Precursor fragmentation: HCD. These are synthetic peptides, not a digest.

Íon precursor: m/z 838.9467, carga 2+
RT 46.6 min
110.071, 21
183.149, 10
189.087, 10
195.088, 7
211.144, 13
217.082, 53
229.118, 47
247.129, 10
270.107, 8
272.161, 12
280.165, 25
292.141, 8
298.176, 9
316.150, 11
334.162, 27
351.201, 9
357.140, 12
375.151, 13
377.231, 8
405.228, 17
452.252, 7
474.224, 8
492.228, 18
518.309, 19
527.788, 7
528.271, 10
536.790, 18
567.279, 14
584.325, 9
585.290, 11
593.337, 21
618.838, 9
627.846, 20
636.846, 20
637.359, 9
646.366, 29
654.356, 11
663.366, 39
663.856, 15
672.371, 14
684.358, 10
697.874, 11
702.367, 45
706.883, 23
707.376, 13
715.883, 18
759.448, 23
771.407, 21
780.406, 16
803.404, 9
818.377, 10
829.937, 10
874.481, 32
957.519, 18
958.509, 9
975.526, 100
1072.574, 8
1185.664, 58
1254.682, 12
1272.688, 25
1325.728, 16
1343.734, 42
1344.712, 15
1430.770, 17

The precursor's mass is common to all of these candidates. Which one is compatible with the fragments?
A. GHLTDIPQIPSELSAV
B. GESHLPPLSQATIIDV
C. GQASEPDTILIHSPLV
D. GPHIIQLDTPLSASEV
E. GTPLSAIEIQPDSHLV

Answer: D
The counts of b and y ions that match are 6 for A, 1 for B, 1 for C, 23 for D and 1 for E.

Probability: 99%
Interpreted peaks: [(975.526, "b9"), (1185.664, "b11"), (217.082, "internal DT"), (229.118, "y2-H2O"), (702.367, "y7"), (1343.734, "b13"), (663.366, "b13-H2O++"), (874.481, "b8"), (646.366, "b6"), (334.162, "y3"), (1272.688, "b12"), (280.165, "internal PLS-H2O"), (706.883, "b14-H2O++"), (759.448, "b7"), (593.337, "b11++"), (771.407, "b15-H2O++"), (110.071, "immonium H"), (636.846, "b12++"), (627.846, "b12-H2O++"), (518.309, "b5"), (957.519, "b9-H2O"), (536.790, "b10++"), (492.228, "y5"), (715.883, "b14++"), (1430.770, "b14"), (405.228, "b4"), (780.406, "b15++"), (1325.728, "b13-H2O"), (663.856, "b13-NH3++"), (672.371, "b13++"), (375.151, "internal SASE"), (707.376, "b14-NH3++"), (211.144, "internal PL"), (1254.682, "b12-H2O"), (272.161, "internal LSA"), (585.290, "internal PLSASE"), (316.150, "y3-H2O"), (189.087, "internal DT-CO"), (684.358, "y7-H2O"), (247.129, "y2"), (528.271, "b10-NH3++"), (183.149, "internal PL-CO"), (829.937, "precursor-H2O++"), (298.176, "internal PLS"), (584.325, "b11-H2O++"), (803.404, "y8"), (958.509, "b9-NH3"), (1072.574, "b10"), (474.224, "y5-H2O"), (377.231, "a4"), (292.141, "b3"), (527.788, "b10-H2O++")]